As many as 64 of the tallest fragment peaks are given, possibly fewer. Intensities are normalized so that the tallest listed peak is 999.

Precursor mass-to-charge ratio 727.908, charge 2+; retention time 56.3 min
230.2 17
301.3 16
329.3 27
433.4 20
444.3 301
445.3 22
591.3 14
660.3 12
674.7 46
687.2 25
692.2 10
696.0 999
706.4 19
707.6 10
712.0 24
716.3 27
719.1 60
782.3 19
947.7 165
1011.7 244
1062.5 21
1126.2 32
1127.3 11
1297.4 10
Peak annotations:
- a1, 301.3
- b1, 329.3
- y2, 433.4
- b2, 444.3
- b2 iso1, 445.3
- b3, 591.3
- prec-18^2+, 719.1
- y7, 1011.7
- b8-17, 1062.5
Possible peptides: {"[+229.1629]-VN[+0.9840]FAM[+15.9949]NVGK[+229.1629]": 0.99}
PTMs: a TMT 6/10/11-plex tag on the N-terminus, deamidation on N2, oxidation on M5 and a TMT 6/10/11-plex tag on K9
Elemental formula: C59[13C]8H109N13[15N]2O18S
Calculated monoisotopic mass: 1453.8005 Da
Backbone bonds with an ion: 4 of 8
Precursor neutral mass: 1453.801 Da
Order not shown by the fragments: A4-V7, G8-K9

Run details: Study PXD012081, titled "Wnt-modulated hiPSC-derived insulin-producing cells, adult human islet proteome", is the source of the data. Organism of origin: Homo sapiens. Recorded for this sample: run type: fraction series; material: hiPSC-derived pancreatic endocrine cells and adult pancreatic islets (mixed in TMT pool); extract: basic pH reversed-phase peptide fraction. The digestion used trypsin. Spectra were acquired by CID fragmentation; the instrument was Orbitrap Fusion. Fragments were measured at unit resolution, so match them within 0.5 m/z.